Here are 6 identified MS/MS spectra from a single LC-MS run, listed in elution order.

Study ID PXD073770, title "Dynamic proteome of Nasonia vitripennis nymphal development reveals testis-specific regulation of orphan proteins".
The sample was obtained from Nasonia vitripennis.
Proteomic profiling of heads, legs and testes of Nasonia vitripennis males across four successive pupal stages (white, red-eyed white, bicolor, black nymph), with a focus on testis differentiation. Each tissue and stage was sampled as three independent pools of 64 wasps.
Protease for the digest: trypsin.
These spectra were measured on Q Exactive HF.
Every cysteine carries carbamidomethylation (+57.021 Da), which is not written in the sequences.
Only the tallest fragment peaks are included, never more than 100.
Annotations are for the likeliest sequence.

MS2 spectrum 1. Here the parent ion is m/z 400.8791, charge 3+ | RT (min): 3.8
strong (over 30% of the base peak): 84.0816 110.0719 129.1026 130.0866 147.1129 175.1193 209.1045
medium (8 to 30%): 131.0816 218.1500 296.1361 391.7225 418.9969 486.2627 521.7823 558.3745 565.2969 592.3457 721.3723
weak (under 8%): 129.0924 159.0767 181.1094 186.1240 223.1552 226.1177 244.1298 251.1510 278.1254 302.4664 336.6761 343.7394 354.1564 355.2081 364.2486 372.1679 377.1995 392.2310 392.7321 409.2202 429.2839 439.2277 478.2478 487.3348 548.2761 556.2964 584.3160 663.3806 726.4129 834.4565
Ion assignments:
84.0816 → K-NH3 immonium
110.0719 → H immonium
129.1026 → y1-H2O
130.0866 → y1-NH3
131.0816 → a2
147.1129 → y1
159.0767 → b2
218.1500 → y2
278.1254 → internal SAH-H2O
296.1361 → internal SAH
355.2081 → y3
377.1995 → y10³⁺
409.2202 → y7-NH3²⁺
486.2627 → y8²⁺
521.7823 → y9²⁺
556.2964 → y10-H2O²⁺
565.2969 → y10²⁺
584.3160 → y5
721.3723 → y6
834.4565 → y7
ID: ASAHIHTQHAK, probability 0.99
Cleavages seen: 9 of 10
Source protein: Reticulocalbin-3 (100119859, A0A7M7G4Z8)
Position in protein: 27-37

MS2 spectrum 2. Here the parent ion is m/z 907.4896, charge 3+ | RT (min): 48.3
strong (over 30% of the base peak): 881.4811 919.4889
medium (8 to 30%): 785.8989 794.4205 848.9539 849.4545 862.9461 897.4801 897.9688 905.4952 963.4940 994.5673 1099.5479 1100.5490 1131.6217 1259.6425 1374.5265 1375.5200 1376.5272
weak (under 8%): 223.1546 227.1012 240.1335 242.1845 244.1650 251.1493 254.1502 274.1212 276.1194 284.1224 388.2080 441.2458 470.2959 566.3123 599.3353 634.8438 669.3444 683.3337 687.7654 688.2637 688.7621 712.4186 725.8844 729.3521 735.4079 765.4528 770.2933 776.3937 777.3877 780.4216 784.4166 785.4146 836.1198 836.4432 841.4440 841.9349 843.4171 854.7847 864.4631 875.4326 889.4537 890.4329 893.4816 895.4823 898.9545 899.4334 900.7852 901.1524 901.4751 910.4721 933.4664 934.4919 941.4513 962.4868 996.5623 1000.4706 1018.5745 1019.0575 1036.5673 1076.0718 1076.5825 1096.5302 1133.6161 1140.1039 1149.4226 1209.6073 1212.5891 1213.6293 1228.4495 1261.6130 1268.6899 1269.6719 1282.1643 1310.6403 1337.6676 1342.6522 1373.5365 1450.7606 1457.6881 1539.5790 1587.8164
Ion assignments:
223.1546 → internal HI-CO
227.1012 → internal PE
251.1493 → internal HI
254.1502 → internal VGP
284.1224 → internal GPE
388.2080 → internal LHH
441.2458 → y8²⁺
566.3123 → y10²⁺
634.8438 → y11²⁺
669.3444 → b12²⁺
683.3337 → b7
725.8844 → b13²⁺
784.4166 → y7
785.4146 → b14-H2O²⁺
785.8989 → b14-NH3²⁺
794.4205 → b14²⁺
854.7847 → y22³⁺
862.9461 → b15²⁺
864.4631 → y8-NH3
881.4811 → y8
893.4816 → y15²⁺
901.1524 → prec-NH3³⁺
910.4721 → b16-H2O²⁺
919.4889 → b16²⁺
933.4664 → b9
994.5673 → y9
1018.5745 → y17²⁺
1076.0718 → y18²⁺
1076.5825 → y18²⁺ 13C
1096.5302 → b10
1131.6217 → y10
1140.1039 → y19²⁺
1209.6073 → b11
1268.6899 → y11
1337.6676 → b12
1450.7606 → b13
1587.8164 → b14
ID: GVGPEKDHIYLQLHHLPPEQLAAR isolated at M+2, probability 0.99
Cleavages seen: 13 of 23
Source protein: Succinate dehydrogenase [ubiquinone] flavoprotein subunit, mitochondrial (100119074, A0A7M6UDF0)
Position in protein: 353-376

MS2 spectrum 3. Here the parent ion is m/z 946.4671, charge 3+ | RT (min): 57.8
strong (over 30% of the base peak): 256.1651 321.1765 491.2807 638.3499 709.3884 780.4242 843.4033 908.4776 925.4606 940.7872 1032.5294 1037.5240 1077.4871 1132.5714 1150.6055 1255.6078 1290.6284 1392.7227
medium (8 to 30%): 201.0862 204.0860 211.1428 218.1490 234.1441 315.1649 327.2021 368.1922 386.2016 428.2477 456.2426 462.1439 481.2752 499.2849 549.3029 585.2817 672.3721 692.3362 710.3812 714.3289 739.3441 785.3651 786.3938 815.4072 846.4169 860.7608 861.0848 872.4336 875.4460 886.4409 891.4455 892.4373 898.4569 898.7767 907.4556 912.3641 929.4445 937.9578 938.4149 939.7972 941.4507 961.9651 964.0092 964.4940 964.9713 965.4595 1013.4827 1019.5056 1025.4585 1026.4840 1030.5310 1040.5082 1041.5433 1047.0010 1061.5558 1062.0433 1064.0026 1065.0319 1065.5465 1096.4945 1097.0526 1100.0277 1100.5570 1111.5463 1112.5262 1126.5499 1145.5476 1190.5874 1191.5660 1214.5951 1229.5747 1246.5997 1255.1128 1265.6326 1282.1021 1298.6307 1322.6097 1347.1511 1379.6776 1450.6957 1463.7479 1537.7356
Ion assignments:
201.0862 → internal AE
234.1441 → y2
256.1651 → b3
321.1765 → y3
327.2021 → b4
368.1922 → internal KEQ-H2O
386.2016 → internal KEQ
428.2477 → a5
456.2426 → b5
491.2807 → y5
585.2817 → b6
638.3499 → y6
709.3884 → y7
714.3289 → b7
780.4242 → y8
785.3651 → b8
843.4033 → b16²⁺
891.4455 → y9-NH3
908.4776 → y9
939.7972 → prec-H2O³⁺
961.9651 → y18²⁺
1019.5056 → y10-H2O
1037.5240 → y10
1041.5433 → b10
1061.5558 → y20²⁺
1064.0026 → b20²⁺
1150.6055 → y11
1190.5874 → y22²⁺
1246.5997 → y23-NH3²⁺
1255.1128 → y23²⁺
1255.6078 → y23²⁺ 13C
1265.6326 → y12
1282.1021 → y24-NH3²⁺
1290.6284 → y24²⁺
1347.1511 → y25²⁺
1379.6776 → y13
1450.6957 → y14
1537.7356 → y15
ID: AALAEEEAKKEQSANDIEQAAFGLSSK isolated at M+2, probability 0.98
Cleavages seen: 22 of 26

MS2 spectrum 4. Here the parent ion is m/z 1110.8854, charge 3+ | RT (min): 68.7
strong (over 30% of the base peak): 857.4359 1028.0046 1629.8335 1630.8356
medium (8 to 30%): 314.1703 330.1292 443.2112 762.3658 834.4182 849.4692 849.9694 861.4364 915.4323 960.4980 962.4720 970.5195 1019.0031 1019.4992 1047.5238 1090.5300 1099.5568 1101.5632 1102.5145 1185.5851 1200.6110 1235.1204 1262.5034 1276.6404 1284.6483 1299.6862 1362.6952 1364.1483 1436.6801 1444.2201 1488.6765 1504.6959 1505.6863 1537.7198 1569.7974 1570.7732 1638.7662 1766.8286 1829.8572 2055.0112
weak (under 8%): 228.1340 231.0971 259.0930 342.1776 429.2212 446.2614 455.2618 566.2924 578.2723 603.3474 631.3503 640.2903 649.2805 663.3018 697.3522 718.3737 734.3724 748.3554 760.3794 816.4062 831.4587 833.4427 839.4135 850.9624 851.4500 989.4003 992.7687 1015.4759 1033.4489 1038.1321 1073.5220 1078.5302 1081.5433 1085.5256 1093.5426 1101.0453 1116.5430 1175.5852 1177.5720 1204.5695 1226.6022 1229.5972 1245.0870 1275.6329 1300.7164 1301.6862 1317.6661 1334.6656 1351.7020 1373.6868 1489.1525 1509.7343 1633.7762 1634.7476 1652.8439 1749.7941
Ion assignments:
314.1703 → b3
330.1292 → internal AEE
443.2112 → b4
663.3018 → b6
697.3522 → y6
734.3724 → a7
762.3658 → b7
816.4062 → y7-H2O
833.4427 → a8
834.4182 → y7
861.4364 → b8
915.4323 → y18²⁺
960.4980 → b9
962.4720 → y9
970.5195 → b19²⁺
1019.0031 → y20-H2O²⁺
1019.4992 → y20-NH3²⁺
1028.0046 → y20²⁺
1047.5238 → b10
1085.5256 → y21²⁺
1090.5300 → y11
1175.5852 → b23-H2O²⁺
1185.5851 → y23²⁺
1204.5695 → y12
1226.6022 → y24-NH3²⁺
1235.1204 → y24²⁺
1275.6329 → b12
1276.6404 → b12 13C
1284.6483 → y25²⁺
1362.6952 → y27²⁺
1444.2201 → y28²⁺
1504.6959 → y15
1505.6863 → y15 13C
1829.8572 → y18
2055.0112 → y20
ID: IAEEYGVVVSLDPKPVEGGWNGAGAHTNFSTK isolated at M+1, probability 0.99
Cleavages seen: 18 of 31
Source protein: Glutamine synthetase (A0A7M7IQ76)
Position in protein: 236-267

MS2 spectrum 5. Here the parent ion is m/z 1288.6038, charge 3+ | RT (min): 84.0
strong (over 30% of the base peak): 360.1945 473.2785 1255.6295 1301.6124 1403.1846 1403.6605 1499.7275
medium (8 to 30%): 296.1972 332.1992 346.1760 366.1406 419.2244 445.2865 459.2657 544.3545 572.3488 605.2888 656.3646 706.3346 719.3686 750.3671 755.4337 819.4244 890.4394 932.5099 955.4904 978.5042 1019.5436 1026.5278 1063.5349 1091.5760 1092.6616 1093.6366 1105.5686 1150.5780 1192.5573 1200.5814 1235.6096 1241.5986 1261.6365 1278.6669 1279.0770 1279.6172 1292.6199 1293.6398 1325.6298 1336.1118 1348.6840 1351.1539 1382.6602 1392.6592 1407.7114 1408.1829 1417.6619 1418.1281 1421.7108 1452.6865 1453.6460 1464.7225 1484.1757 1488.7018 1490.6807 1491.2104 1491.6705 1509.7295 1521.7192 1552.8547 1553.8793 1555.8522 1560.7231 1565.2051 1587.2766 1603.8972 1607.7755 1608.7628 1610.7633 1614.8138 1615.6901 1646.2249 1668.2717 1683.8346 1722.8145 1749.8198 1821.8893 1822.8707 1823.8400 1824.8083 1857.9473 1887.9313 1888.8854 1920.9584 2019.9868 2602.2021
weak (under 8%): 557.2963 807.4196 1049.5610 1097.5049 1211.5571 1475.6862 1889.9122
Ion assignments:
346.1760 → b3-H2O
719.3686 → y7
750.3671 → y14²⁺
955.4904 → y9
1026.5278 → y10
1211.5571 → y22²⁺
1417.6619 → y26²⁺
1488.7018 → y28²⁺
1499.7275 → y14
1560.7231 → y30²⁺
1668.2717 → y32²⁺
1749.8198 → y33²⁺
ID: YTVYNTGSAAALEVEITDN[Deamidated]SFDPDNFAHVSGELSAR isolated at M+2, probability 0.85
Cleavages seen: 10 of 35
Source protein: Translocon-associated protein subunit beta (100117024, A0A7M7LJ56)
Position in protein: 50-85

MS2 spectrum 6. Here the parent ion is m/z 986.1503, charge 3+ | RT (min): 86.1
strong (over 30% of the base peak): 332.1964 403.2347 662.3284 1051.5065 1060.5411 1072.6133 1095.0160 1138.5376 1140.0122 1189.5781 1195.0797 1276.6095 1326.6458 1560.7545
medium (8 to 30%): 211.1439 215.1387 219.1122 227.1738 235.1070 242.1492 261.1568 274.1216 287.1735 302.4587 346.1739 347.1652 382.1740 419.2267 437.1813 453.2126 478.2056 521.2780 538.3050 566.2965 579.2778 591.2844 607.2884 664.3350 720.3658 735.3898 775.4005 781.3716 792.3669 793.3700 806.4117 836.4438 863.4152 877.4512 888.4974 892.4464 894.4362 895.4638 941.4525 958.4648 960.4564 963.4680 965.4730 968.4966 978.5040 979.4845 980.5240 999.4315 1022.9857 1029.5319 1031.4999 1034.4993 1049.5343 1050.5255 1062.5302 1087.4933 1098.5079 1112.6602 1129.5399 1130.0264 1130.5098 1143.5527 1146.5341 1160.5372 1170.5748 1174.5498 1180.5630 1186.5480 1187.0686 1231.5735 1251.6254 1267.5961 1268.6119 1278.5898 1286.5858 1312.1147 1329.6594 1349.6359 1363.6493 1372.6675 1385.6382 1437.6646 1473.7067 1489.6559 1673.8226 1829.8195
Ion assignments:
219.1122 → internal FA
227.1738 → internal LI
235.1070 → internal AY
242.1492 → internal QL
261.1568 → internal LF
332.1964 → b3
347.1652 → y3
382.1740 → internal FAY
403.2347 → b4
478.2056 → y4
566.2965 → b5
591.2844 → y5
662.3284 → y6
775.4005 → y7
888.4974 → y8
892.4464 → b9-H2O
958.4648 → y17²⁺
979.4845 → prec-H2O³⁺
1022.9857 → y18²⁺
1051.5065 → y19²⁺
1060.5411 → y10
1095.0160 → y20²⁺
1129.5399 → y21-H2O²⁺
1130.0264 → y21-NH3²⁺
1138.5376 → y21²⁺
1186.5480 → y22-NH3²⁺
1189.5781 → y11
1195.0797 → y22²⁺
1267.5961 → y23-H2O²⁺
1276.6095 → y23²⁺
1312.1147 → y24²⁺
1326.6458 → y12
1385.6382 → y25²⁺
1473.7067 → y13
1560.7545 → y14
1673.8226 → y15
ID: ALFAYLSSGENQLSFHEGDLIALMGDR isolated at M+2, probability 0.99
Cleavages seen: 21 of 26